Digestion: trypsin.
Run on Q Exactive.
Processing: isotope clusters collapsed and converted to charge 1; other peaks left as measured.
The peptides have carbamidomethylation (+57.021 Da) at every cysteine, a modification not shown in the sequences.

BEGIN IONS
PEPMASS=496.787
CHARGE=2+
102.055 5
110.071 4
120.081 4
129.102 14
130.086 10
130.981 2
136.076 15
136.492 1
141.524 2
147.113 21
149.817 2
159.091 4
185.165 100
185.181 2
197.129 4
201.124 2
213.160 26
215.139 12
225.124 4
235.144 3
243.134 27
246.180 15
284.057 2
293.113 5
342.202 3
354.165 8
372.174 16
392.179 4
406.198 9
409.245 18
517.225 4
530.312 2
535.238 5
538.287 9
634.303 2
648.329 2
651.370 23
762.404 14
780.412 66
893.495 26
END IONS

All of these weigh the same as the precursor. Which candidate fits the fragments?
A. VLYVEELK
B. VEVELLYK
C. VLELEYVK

Answer: C, VLELEYVK. Tally of matched b and y ions: 4 for A, 2 for B and 9 for C.

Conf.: near certain, 99%
Labelled peaks: 102.06: immonium E; 129.10: y_1-18; 130.09: y_1-17; 136.08: immonium Y; 147.11: y_1; 185.17: a_2; 213.16: b_2; 215.14: LE-28 internal; 225.12: LE-18 internal; 243.13: LE internal; 246.18: y_2; 293.11: EY internal; 342.20: b_3; 354.17: ELE-18 internal; 372.17: ELE internal; 392.18: EYV internal; 406.20: LEY internal; 409.25: y_3; 535.24: ELEY internal; 538.29: y_4; 651.37: y_5; 762.40: y_6-18; 780.41: y_6; 893.50: y_7